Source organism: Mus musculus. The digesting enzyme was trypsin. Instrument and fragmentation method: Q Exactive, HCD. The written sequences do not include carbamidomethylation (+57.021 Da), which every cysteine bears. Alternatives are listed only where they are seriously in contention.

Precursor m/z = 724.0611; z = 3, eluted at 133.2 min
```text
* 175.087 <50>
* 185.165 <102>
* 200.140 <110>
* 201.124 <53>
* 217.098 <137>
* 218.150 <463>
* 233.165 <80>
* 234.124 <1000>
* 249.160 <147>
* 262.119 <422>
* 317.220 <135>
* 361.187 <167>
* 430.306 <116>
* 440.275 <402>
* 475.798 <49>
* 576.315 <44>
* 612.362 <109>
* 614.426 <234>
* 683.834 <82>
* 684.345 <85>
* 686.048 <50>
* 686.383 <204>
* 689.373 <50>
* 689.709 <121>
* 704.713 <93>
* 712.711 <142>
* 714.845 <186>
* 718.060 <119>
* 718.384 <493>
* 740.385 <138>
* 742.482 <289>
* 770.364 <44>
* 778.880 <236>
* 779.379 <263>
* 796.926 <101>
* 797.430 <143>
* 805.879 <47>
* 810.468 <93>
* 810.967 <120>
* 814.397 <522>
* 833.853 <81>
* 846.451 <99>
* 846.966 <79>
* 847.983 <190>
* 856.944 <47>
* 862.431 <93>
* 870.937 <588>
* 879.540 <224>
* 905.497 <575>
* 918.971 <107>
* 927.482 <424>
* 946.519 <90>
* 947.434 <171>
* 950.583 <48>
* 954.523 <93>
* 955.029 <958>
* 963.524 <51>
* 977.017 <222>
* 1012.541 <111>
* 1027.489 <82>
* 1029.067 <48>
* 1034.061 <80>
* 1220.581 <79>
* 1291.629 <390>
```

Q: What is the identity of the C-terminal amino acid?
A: The residue is lysine (K).

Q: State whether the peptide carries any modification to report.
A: Modifications to report: none.

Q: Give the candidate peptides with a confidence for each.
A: NFVDTVRDTTAAHQALLVAK
Confidence in the match: 99%

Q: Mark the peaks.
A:
y2-H2O	200.140
y2-NH3	201.124
y2	218.150
a2	234.124
b2	262.119
y3	317.220
b3	361.187
y4	430.306
y8²⁺	440.275
y9²⁺	475.798
y12²⁺	612.362
y6	614.426
y19³⁺	686.048
b13²⁺	714.845
precursor-H2O³⁺	718.060
precursor-NH3³⁺	718.384
y7	742.482
b14-NH3²⁺	770.364
b14²⁺	778.880
b14²⁺+i	779.379
b15-NH3²⁺	805.879
b15²⁺	814.397
y16²⁺	847.983
b16-NH3²⁺	862.431
b16²⁺	870.937
y8	879.540
y17²⁺	905.497
b17-NH3²⁺	918.971
b17²⁺	927.482
y18-NH3²⁺	946.519
y9	950.583
y18²⁺	955.029
b18²⁺	977.017
b19²⁺	1012.541
b11	1220.581
b12	1291.629